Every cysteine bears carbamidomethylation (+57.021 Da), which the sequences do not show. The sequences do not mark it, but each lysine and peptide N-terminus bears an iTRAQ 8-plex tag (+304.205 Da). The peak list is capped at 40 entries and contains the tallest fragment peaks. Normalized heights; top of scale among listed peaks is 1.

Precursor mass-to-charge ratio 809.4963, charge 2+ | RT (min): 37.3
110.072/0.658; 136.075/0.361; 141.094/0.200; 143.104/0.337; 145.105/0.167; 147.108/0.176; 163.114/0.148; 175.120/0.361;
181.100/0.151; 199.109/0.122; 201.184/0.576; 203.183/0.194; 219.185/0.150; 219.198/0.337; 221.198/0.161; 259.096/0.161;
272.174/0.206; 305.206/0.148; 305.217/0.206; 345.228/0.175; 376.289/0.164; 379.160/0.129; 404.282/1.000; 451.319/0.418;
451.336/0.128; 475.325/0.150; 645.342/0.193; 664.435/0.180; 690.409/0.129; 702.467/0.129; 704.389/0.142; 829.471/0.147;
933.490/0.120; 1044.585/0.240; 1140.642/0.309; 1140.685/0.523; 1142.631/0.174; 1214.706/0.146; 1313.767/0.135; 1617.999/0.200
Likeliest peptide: VFIQVFEK [more likely than not, 80%]; else VFLQVFEK [less likely, 5%]
The sequence fits with Ile and with Leu.
Peak labels (best match):
| m/z | ion |
|---|---|
| 451.319 | y1 |
| 1214.706 | y7 |
| 404.282 | b1 |
| 664.435 | b3 |
| 376.289 | a1 |

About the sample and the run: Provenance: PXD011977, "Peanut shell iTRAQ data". Sample from Arachis hypogaea. The sample: run type: fraction series; material: shell; extract: high-pH reversed-phase peptide fraction; itraq channels: mixed treatment conditions. Peptides were generated by digestion with trypsin. MS instrument: TripleTOF 5600.